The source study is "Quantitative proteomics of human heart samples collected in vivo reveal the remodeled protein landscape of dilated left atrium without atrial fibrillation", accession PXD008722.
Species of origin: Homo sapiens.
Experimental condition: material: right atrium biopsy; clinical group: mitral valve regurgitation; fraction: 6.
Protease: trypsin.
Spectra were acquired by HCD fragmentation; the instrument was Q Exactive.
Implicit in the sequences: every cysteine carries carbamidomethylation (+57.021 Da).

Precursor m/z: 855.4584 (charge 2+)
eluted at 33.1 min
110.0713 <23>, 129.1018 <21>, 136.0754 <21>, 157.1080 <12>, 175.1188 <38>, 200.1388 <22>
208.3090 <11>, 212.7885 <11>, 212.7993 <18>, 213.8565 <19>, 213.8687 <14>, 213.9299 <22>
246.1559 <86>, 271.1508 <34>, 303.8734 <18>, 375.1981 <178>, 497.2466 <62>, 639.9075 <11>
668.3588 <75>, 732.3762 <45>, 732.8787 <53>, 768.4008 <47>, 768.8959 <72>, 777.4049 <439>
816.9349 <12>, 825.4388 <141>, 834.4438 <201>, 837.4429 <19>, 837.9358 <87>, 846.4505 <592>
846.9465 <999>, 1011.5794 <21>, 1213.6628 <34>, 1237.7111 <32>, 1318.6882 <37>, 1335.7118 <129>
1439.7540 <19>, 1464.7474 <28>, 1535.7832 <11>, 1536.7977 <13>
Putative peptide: RNPEPLRFLPDEAR
How sure: 0.90
PTMs: none | Formula: C75H120N24O22 | Mass error: +0.8 ppm | Share of listed intensity explained: 79% | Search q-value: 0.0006
Assigned peaks: y1 = 175.12; y2 = 246.16; y3 = 375.20; y10 = 1213.66; y12 = 1439.75; y13(2+) = 777.40; b2 = 271.15; b4 = 497.25; b11 = 1335.71; b11(2+) = 668.36; b12 = 1464.75; b12(2+) = 732.88; b13 = 1535.78; b13(2+) = 768.40; y1-18 = 157.11; y13-17(2+) = 768.90; b11-17 = 1318.69; precursor-18(2+) = 846.45; precursor-17(2+) = 846.95; b13 isotope = 1536.80